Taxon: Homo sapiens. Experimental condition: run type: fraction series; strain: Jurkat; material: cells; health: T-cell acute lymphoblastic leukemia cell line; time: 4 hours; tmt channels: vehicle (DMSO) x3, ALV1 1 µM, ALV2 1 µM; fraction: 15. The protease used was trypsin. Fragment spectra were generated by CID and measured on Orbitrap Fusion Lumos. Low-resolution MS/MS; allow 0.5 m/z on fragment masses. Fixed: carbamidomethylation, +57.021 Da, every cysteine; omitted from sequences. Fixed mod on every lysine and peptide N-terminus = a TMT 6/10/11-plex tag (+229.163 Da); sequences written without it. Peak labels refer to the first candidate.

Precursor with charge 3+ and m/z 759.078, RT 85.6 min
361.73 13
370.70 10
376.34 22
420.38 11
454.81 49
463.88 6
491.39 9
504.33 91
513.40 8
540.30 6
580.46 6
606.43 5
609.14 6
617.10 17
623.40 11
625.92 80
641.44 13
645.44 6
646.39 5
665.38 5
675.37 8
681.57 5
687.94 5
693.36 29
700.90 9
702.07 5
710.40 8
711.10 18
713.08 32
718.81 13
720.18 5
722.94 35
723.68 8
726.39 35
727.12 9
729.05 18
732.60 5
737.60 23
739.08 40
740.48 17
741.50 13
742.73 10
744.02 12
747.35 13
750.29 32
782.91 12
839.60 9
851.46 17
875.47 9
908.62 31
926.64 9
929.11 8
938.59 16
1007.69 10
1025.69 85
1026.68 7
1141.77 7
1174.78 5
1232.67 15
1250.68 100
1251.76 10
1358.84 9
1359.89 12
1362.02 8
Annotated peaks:
* 376.34 = y1 +K
* 491.39 = y2 +D
* 606.43 = y3 +S[Formyl]
* 693.36 = y4 +S
* 851.46 = y6 +SA
* 938.59 = y7 +S
* 1250.68 = y10 +PSQ
* 625.92 = y10^2
* 718.81 = y12^2 +SV
* 641.44 = b5
* 740.48 = b6 +V
* 839.60 = b7 +V
* 420.38 = b7^2
* 926.64 = b8 +S
* 463.88 = b8^2
* 1025.69 = b9 +V
* 513.40 = b9^2
* 713.08 = b13^2
* 1232.67 = y10-18
* 617.10 = y10-18^2
* 623.40 = b5-18
* 908.62 = b8-18
* 1007.69 = b9-18
* 504.33 = b9-18^2
* 675.37 = y11^2 or y4-18
* 747.35 = y5-17 or b14-18^2
* 1026.68 = b9 M+1
* 1251.76 = y10 M+1
Match: APVGSVVSVPSQSSASS[Formyl]DK
Probability: 75%
Alternative assignments: APVGSVVSVPSQSSAS[Formyl]SDK, probability 10%; none of these, probability 15%
Positional isomers that this scan does not fully resolve.
Protein: Arf-GAP domain and FG repeat-containing protein 1 (AGFG1, P52594) | Species: Homo sapiens | Measured neutral mass: 2274.212 Da